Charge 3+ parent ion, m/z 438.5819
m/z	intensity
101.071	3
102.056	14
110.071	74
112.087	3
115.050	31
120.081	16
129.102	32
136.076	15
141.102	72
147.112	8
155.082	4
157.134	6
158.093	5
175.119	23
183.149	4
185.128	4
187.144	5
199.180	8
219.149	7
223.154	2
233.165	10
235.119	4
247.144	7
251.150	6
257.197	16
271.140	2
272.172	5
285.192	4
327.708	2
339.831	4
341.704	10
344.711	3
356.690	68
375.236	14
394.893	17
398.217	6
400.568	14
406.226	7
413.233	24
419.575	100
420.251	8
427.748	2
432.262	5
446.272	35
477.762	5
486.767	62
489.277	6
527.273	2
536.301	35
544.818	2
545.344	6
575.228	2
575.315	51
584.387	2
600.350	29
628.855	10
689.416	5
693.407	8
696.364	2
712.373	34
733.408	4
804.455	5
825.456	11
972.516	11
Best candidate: K[+114.0429]VFLHEATVR [99%]
Modifications: a diglycine remnant of ubiquitin on K1 | Calculated mass: 1312.7252 Da | Error: -1.0 ppm | Intensity explained: 51% | Cleavages seen: 8 of 9 | From protein: Sterol regulatory element-binding protein 2 (Srebf2, Q3U1N2)
Labelled peaks: imm(E) at 102.056, imm(H) at 110.071, imm(R-NH3) at 112.087, imm(F) at 120.081, y1-NH3 at 158.093, y1 at 175.119, internal-VF-CO at 219.149, internal-LH-CO at 223.154, internal-VF at 247.144, internal-LH at 251.150, y6++ at 356.690, y3 at 375.236, internal-FLH at 398.217, y7++ at 413.233, y4 at 446.272, y8-H2O++ at 477.762, y8++ at 486.767, b3 at 489.277, y9++ at 536.301, y5 at 575.315, y6 at 712.373, y7 at 825.456

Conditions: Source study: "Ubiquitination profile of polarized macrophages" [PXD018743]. Source organism: Mus musculus. Sample details: material: macrophages; treatment: vehicle (PBS); extract: K-ε-GG ubiquitin remnant peptide enrichment. The enzyme used for digestion was trypsin. Instrument: Q Exactive (fragmentation by HCD).